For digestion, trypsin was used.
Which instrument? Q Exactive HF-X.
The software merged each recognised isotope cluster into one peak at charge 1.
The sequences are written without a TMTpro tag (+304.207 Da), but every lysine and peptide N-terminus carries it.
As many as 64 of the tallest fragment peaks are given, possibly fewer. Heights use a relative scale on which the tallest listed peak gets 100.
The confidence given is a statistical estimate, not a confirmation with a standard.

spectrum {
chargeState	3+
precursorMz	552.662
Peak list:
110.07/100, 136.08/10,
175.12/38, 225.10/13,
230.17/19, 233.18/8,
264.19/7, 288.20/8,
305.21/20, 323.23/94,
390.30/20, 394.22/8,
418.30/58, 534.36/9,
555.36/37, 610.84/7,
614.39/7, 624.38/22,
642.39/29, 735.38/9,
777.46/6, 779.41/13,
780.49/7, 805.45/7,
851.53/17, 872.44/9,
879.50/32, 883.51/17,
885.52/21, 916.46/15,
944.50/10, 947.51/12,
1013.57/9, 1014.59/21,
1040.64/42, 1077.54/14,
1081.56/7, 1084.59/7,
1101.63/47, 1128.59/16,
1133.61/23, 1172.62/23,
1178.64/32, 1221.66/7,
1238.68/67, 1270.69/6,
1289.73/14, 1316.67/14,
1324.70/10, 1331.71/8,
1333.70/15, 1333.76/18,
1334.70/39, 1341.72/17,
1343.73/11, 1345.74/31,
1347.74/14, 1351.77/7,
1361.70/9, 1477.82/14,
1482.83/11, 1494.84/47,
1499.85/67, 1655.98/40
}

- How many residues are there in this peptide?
  It contains 8 residues.

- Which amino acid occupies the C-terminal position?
  Lysine, i.e. K.

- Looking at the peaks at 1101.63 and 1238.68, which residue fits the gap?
  With a residue mass of 137.06, histidine (H) matches the gap of 137.05.

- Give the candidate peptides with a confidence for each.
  {"LHSYWTLK": 0.85}

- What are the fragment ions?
  110.07: imm H
136.08: imm Y
305.21: whole tag
390.30: a1
394.22: b4-H2O++
418.30: b1
555.36: b2
610.84: y7-H2O++
614.39: a3
624.38: b3-H2O
642.39: b3
777.46: a4
805.45: b4
851.53: y4
1014.59: y5
1084.59: y6-NH3
1101.63: y6
1221.66: y7-NH3
1238.68: y7
1655.98: precursor